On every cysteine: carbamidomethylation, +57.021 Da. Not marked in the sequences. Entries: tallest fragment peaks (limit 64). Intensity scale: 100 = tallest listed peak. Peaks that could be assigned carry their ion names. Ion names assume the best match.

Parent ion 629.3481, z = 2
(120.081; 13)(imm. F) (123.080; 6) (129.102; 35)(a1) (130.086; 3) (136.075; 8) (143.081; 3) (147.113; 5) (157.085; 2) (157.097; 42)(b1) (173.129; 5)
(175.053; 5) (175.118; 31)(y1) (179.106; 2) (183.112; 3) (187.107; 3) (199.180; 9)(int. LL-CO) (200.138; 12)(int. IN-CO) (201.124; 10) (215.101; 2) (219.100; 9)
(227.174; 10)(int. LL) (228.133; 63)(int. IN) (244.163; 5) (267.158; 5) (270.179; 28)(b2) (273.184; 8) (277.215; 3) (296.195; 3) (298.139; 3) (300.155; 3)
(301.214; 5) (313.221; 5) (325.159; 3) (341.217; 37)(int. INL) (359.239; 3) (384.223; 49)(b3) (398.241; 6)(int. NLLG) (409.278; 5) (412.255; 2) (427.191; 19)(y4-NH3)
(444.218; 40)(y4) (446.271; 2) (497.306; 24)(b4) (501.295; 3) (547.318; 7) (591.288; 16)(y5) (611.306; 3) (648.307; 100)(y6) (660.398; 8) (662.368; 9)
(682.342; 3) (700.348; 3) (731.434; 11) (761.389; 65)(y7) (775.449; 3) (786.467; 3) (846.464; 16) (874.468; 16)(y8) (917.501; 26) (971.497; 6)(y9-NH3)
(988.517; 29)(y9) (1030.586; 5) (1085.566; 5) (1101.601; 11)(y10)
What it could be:
1. (+43.01)-IINLLGFPGDR (prob. 99%)
PTMs: carbamylation on the N-terminus
Monoisotopic mass: 1256.6877 Da
Precursor mass error: -4.8 ppm
Explained intensity: 74%
From protein: Tetratricopeptide repeat protein 39C (TTC39C, Q8N584)
Neutral mass: 1256.682 Da
Residues the ladder does not order: P8-D10

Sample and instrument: The sample was sourced from Homo sapiens. The sample: run type: fraction series; strain: HEK293; material: cells; dose: 1 mg peptide; fraction: 01. The protease here was trypsin. The fragmentation method was HCD.